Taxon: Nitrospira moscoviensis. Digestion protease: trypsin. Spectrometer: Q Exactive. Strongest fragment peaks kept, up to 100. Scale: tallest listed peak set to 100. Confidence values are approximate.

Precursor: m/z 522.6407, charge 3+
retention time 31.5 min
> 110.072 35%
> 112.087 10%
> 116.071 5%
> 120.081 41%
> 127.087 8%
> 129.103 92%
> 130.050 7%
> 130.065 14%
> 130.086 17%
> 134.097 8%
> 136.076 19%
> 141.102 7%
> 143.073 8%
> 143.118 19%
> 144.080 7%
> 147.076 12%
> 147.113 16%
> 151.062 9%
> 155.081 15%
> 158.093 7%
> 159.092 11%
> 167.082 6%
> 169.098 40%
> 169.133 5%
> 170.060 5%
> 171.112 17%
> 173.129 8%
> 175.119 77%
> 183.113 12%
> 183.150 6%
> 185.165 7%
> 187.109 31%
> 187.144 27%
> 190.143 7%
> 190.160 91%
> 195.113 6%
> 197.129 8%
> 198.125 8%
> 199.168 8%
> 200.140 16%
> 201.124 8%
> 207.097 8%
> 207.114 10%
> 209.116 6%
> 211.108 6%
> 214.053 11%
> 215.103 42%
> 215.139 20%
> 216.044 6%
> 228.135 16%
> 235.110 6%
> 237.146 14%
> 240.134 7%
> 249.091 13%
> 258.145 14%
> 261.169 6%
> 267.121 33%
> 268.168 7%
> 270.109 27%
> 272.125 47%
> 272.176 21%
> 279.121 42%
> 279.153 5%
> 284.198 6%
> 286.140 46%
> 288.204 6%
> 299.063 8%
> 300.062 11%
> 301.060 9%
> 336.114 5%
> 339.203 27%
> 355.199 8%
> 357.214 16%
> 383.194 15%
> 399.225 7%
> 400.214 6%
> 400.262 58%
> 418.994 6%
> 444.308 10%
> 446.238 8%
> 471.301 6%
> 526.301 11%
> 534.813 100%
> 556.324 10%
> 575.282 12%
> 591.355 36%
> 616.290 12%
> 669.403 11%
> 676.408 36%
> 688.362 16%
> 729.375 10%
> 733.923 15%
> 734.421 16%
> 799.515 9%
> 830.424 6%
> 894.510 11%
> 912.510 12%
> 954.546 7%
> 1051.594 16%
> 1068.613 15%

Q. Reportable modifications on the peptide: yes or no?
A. No.

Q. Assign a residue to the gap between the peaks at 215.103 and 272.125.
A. The residue mass of glycine (G) is 57.021, which matches the gap of 57.022.

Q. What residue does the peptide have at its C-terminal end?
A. The residue is arginine (R).

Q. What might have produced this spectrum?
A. VDGLLPGDLLELRR (confidence 99%)

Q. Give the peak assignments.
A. 112.087 immonium R-NH3, 158.093 y(1)-NH3, 175.119 y(1), 187.109 a(2), 215.103 b(2), 268.168 int(LPG), 270.109 int(PGD), 272.125 b(3), 284.198 int(GLL), 286.140 int(DGL), 383.194 int(LPGD), 399.225 int(DGLL), 400.262 y(6)^2, 444.308 y(3), 526.301 y(9)-NH3^2, 534.813 y(9)^2, 556.324 y(4)-NH3, 591.355 y(10)^2, 669.403 y(5)-NH3, 676.408 y(12)^2, 733.923 y(13)^2, 734.421 y(13)^2 M+1, 799.515 y(6), 954.546 y(8)-NH3, 1051.594 y(9)-NH3, 1068.613 y(9)